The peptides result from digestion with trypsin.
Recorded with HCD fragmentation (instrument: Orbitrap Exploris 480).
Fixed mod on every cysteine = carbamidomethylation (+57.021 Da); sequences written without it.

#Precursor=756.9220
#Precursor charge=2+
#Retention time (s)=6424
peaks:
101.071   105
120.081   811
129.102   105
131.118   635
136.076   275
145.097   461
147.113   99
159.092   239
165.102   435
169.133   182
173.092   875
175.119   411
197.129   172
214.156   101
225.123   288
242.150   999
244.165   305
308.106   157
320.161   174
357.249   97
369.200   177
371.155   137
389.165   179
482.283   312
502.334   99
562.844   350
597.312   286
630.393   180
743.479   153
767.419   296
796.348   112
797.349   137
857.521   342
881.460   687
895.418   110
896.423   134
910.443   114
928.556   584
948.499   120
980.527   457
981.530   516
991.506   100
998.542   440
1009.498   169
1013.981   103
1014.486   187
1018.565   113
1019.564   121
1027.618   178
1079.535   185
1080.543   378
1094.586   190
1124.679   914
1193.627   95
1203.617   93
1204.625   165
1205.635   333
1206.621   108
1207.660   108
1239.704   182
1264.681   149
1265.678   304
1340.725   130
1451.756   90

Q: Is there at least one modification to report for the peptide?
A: Nope.

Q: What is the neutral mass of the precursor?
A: The neutral mass is 1511.829 Da, from (m/z − 1.00728) × 2.

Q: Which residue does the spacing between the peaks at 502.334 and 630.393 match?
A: The residue mass of glutamine (Q) is 128.059, which matches the gap of 128.059.

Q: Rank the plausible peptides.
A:
1. TATDPVANLQTLIR, probability 0.99

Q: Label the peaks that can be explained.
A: [(101.071, "Q immonium"), (145.097, "a2"), (173.092, "b2"), (175.119, "y1"), (371.155, "b4-H2O"), (389.165, "b4"), (502.334, "y4"), (562.844, "y10++"), (630.393, "y5"), (743.479, "y6"), (857.521, "y7"), (928.556, "y8"), (1027.618, "y9"), (1124.679, "y10"), (1239.704, "y11")]
Likely co-fragmented peptide: LQMGGSDQWGNIVNGIDLGHR/3 at m/z 756.37, with b2 242.150, y3 369.200, y4 482.283, y5 597.312, y7 767.419, y8 881.460, y9 980.527, y11 1207.660, y12 1264.681